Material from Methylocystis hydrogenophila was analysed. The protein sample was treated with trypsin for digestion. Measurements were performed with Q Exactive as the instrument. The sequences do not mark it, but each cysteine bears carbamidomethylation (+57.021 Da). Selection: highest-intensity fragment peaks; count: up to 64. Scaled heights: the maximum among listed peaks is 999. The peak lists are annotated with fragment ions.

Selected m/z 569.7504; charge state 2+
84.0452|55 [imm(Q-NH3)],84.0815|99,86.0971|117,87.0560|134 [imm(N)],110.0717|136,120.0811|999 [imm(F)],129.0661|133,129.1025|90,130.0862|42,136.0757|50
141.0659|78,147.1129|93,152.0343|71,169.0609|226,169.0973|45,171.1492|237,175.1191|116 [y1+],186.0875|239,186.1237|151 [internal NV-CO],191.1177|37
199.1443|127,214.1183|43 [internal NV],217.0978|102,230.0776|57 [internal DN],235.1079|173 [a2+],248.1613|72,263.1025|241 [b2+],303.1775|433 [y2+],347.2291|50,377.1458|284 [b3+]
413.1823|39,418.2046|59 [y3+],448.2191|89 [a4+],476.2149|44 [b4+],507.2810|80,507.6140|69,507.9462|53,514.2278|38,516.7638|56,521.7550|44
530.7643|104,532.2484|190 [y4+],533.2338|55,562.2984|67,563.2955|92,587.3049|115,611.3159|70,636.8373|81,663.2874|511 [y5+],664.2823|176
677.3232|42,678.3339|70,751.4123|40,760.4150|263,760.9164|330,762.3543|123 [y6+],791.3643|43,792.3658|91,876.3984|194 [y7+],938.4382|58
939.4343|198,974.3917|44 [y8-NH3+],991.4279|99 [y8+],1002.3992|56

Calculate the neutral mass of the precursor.
Subtract 1.00728 from the m/z and multiply the result by 2: 1137.486 Da.

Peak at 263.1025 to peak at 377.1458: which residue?
Gap 114.0433: asparagine (N), residue mass 114.0429.

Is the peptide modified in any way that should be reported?
Modifications to report: none.

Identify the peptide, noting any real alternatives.
FDNVMNDQR
P(correct): 99%
Alternatives: n/a

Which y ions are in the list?
y1, y2, y3, y4, y5, y6, y7 and y8.